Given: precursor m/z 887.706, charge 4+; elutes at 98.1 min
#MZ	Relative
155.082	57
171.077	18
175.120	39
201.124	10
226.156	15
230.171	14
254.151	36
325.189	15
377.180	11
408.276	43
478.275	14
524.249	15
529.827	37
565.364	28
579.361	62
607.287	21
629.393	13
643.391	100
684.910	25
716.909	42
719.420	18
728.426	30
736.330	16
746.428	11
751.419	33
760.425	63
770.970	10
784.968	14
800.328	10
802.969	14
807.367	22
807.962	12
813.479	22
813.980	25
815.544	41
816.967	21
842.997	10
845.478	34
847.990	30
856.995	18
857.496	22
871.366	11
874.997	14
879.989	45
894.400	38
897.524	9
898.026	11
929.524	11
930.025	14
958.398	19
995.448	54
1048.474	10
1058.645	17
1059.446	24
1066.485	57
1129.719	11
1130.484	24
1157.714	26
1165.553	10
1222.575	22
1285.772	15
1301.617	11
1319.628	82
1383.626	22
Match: [TMT6plex]-LK[TMT6plex]DWGVQM[Oxidation]SLGSVTSTPGVATSAEM[Oxidation]FSDR
Estimated confidence: 99%
PTMs: a TMT 6/10/11-plex tag on the N-terminus, a TMT 6/10/11-plex tag on K2, oxidation on M8 and oxidation on M25
Chemical formula: C147[13C]8H249N37[15N]2O51S2
Calculated mass: 3546.7740 Da
Species: Desulfitobacterium hafniense
Neutral mass: 3546.795 Da
Explained peaks: y1 175.12, y3 377.18, y4 524.25, y6 800.33, y7 871.37, y8 958.40, y9 1059.45, y10 1130.48, y13 1383.63, b3 815.54, b3++ 408.28, b5 1058.65, b5++ 529.83, b6 1157.71, b6++ 579.36, b7 1285.77, b7++ 643.39, b8++ 716.91, b9++ 760.43, b10++ 816.97, b11++ 845.48, y5-CH4SO 607.29, y6-CH4SO 736.33, y7-CH4SO 807.37, y8-CH4SO 894.40, y9-CH4SO 995.45, y10-CH4SO 1066.49, y11-CH4SO 1165.55, y12-CH4SO 1222.58, y13-CH4SO 1319.63, b9-H2O++ 751.42, b10-H2O++ 807.96, b12-H2O++ 879.99, b13-H2O++ 929.52, a6 1129.72, int. PG 155.08, int. SL 201.12, int. PGV 254.15, int. PGVA 325.19, intact tag 230.17, b13-H2O++ M+1 930.03

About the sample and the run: Sample: Desulfitobacterium hafniense DCB-2. Recorded for this sample: strain: DCB-2; material: cells; extract: OFF-Gel peptide fraction; fraction: 02. Cleavage enzyme: trypsin. Instrument: Orbitrap Fusion Lumos; fragmentation: HCD.